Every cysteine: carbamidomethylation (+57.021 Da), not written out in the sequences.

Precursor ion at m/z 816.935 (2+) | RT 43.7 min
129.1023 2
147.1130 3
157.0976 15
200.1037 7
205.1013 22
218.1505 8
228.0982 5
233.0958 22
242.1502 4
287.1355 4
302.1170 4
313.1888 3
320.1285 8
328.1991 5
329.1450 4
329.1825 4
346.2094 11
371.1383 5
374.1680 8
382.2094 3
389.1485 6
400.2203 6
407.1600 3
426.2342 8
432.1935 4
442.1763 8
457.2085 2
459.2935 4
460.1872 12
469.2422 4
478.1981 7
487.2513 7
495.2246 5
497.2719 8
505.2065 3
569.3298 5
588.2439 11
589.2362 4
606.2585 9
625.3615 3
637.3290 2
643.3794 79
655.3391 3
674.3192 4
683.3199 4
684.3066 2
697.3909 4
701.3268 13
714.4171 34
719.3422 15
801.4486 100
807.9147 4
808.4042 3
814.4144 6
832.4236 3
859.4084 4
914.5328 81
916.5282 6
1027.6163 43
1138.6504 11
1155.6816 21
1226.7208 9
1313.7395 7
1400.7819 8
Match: TMSSAQLISAPSLQAK
Posterior probability: 0.99
Theoretical neutral mass: 1631.8553 Da
Source protein: Transcriptional enhancer factor TEF-4 (TEAD2, Q15562)
Position in protein: 134-149
Neutral mass: 1631.855 Da
Order taken from the database: T1-M2, P11-S12
Peak identities: 147.1130 is y1, 218.1505 is y2, 346.2094 is y3, 459.2935 is y4, 643.3794 is y6, 714.4171 is y7, 801.4486 is y8, 914.5328 is y9, 1027.6163 is y10, 1155.6816 is y11, 1226.7208 is y12, 1313.7395 is y13, 1400.7819 is y14, 233.0958 is b2, 320.1285 is b3, 407.1600 is b4, 478.1981 is b5, 606.2585 is b6, 719.3422 is b7, 832.4236 is b8, 129.1023 is y1-H2O, 328.1991 is y3-H2O, 329.1825 is y3-NH3, 697.3909 is y7-NH3, 1138.6504 is y11-NH3, 302.1170 is b3-H2O, 389.1485 is b4-H2O, 460.1872 is b5-H2O, 588.2439 is b6-H2O, 589.2362 is b6-NH3, 701.3268 is b7-H2O, 814.4144 is b8-H2O, 205.1013 is a2, 200.1037 is int AQ, 242.1502 is int QL, 287.1355 is int SAQ, 313.1888 is int AQL, 374.1680 is int SSAQ, 400.2203 is int SAQL, 426.2342 is int PSLQ, 497.2719 is int PSLQA

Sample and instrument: The analysed material came from Homo sapiens. MS2 fragmentation method: HCD.